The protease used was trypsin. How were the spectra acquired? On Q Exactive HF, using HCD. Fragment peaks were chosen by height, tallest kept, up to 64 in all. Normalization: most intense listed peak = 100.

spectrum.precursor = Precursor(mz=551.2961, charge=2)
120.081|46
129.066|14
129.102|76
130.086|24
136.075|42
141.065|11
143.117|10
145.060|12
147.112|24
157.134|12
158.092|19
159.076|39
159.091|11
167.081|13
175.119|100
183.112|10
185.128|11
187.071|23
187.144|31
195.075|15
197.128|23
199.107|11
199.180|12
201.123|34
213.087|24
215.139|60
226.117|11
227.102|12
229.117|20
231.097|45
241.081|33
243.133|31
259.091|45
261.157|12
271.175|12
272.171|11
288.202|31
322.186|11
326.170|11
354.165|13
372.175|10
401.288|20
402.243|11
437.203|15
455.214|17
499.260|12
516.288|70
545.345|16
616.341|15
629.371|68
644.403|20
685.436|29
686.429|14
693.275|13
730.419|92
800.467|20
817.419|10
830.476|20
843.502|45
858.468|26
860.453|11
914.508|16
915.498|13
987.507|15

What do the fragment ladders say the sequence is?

The precursor's neutral mass is 1100.578 Da, given m/z 551.2961 and charge 2+.

With water plus a proton (19.018) as the starting point, the y ladder from the C-terminus reads:
y1 175.119: +156.101 = R
y2 288.202: +113.083 = L/I
y3 402.243: +114.041 = N
y4 516.288: +114.045 = N
y5 629.371: +113.083 = L/I
y6 730.419: +101.048 = T
y7 843.502: +113.083 = L/I
Going from the last y ion to the whole peptide (MH+): 258.08 = maybe E + E

Beginning at a proton (1.007), read the b ions from the N-terminus:
b2 259.091: +258.084 = maybe E + E
b3 372.175: +113.084 = L/I

So far the sequence reads <258.084>LTLNNLR, with masses in place of the unread parts. L stands for leucine or isoleucine, which have the same mass.

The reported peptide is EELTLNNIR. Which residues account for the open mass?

- EE: calculated 258.085, observed 258.084
Whole peptide: calculated 1100.583 Da, measured 1100.578.

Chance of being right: 0.99
Assigned peaks:
y1-NH3 158.092
y1 175.119
a2 231.097
b2-H2O 241.081
b2 259.091
y2-NH3 271.175
y2 288.202
b3-H2O 354.165
b3 372.175
y3 402.243
b4-H2O 455.214
y4-NH3 499.260
y4 516.288
y5 629.371
y6 730.419
y7 843.502